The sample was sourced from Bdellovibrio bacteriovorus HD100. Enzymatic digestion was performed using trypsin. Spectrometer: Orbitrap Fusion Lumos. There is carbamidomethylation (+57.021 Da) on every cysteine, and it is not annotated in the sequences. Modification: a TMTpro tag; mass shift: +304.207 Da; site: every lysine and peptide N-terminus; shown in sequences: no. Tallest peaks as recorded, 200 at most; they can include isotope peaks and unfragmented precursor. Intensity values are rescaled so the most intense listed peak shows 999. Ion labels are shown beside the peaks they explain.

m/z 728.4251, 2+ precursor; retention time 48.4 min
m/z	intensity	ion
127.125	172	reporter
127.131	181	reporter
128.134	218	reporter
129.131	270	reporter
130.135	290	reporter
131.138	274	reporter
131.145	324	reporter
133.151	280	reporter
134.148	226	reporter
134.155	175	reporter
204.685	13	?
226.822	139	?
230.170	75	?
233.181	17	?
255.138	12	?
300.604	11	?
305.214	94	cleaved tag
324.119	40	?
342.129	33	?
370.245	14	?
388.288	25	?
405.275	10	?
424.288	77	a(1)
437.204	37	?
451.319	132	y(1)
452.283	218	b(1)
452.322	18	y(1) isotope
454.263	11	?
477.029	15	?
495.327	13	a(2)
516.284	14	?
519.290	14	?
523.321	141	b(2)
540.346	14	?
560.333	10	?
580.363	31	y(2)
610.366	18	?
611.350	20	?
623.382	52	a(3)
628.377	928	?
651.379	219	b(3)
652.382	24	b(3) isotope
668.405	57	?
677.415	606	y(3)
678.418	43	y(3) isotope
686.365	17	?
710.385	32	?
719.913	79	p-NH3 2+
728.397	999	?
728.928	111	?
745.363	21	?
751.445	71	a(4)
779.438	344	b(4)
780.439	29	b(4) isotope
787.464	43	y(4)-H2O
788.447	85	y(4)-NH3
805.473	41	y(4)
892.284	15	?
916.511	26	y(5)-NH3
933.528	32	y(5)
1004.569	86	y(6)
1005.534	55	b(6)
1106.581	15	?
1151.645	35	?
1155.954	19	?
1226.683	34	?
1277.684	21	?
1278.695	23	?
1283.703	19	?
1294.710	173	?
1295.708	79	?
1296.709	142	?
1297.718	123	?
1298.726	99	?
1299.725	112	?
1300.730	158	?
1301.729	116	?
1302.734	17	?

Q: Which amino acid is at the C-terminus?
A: Lysine (K)

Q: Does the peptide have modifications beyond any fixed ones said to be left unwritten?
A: None.

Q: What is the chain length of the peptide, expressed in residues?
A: 7 residues long.

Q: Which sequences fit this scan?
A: FAQQPEK
Confidence in the match: secure, 99%
Alternative assignments: none in contention

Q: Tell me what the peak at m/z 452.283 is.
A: m/z 452.283: b(1), the first residue (F), charge 1+.

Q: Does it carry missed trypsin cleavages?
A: No site was missed.

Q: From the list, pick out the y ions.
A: y1, y2, y3, y4, y5 and y6.

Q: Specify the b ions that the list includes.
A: b1, b2, b3, b4 and b6.